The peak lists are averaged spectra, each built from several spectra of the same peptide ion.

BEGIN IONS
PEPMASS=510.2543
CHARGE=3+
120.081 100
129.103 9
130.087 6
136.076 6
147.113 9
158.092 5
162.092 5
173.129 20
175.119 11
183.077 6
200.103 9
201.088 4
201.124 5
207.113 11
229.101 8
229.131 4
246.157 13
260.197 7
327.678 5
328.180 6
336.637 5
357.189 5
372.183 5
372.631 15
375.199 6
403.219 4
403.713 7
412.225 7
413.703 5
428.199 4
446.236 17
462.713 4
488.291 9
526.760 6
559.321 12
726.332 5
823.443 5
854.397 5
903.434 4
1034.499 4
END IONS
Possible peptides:
- FSLEGGDALIPMLK and a potassium ion in place of a proton (+37.956 Da), position not fixed by the fragments [0.90]
Source protein: 2-oxoglutarate dehydrogenase E1 component (sucA, P0AFG3); Residues: 227-240
Peak identities: imm(F) 120.081 | a2 207.113 | y4 488.291 | y1 147.113 | y1-18 129.103 | y2 260.197 | y10^2 526.760 | y1-17 130.087 | y10-18 1034.499

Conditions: This sample is of Escherichia coli origin. Precursors were fragmented using HCD.